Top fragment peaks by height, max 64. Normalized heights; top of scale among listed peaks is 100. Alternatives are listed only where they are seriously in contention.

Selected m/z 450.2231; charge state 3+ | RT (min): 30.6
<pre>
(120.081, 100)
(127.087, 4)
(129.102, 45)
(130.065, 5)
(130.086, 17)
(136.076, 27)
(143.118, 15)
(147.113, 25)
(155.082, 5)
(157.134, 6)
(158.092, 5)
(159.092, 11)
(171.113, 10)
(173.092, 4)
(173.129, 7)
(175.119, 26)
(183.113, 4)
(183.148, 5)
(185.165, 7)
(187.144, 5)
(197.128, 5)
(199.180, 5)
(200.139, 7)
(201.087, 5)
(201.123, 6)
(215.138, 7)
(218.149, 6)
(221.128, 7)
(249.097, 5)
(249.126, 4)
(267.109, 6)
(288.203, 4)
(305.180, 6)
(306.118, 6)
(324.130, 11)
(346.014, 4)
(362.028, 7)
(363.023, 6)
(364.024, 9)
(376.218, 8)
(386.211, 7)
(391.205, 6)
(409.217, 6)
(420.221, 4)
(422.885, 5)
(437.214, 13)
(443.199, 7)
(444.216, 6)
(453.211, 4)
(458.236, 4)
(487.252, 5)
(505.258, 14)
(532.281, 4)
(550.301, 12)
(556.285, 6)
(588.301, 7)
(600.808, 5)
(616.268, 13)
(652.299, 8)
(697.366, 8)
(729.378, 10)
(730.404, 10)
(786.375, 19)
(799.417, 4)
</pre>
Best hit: EHGLIFM[+15.9949]EASAK
Est. probability: 99%
Modifications: oxidation on M7 | Chemical formula: C59H93N15O19S | Calculated mass: 1347.6493 Da | Intensity explained: 56% | Bonds covered: 10 of 11 | Precursor neutral mass: 1347.647 Da | Residues whose order the peaks leave open: E1-H2
Fragment annotation: 120.081 -> imm. F, 129.102 -> y1-H2O, 130.086 -> y1-NH3, 143.118 -> internal GL-CO, 147.113 -> y1, 171.113 -> internal GL, 173.092 -> internal EA-CO, 200.139 -> y2-H2O, 201.087 -> internal EA, 201.123 -> y2-NH3, 218.149 -> y2, 249.097 -> b2-H2O, 267.109 -> b2, 305.180 -> y3, 306.118 -> b3-H2O, 324.130 -> b3, 376.218 -> y4, 409.217 -> a4, 437.214 -> b4, 444.216 -> precursor-H2O^3, 487.252 -> y5-H2O, 505.258 -> y5, 550.301 -> b5, 588.301 -> y6-CH4SO, 652.299 -> y6, 697.366 -> b6

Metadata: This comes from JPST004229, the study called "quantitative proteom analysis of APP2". Sample species: Arabidopsis thaliana. Peptides were generated by digestion with trypsin. For these measurements the instrument was Orbitrap Exploris 480 and fragmentation was done by HCD.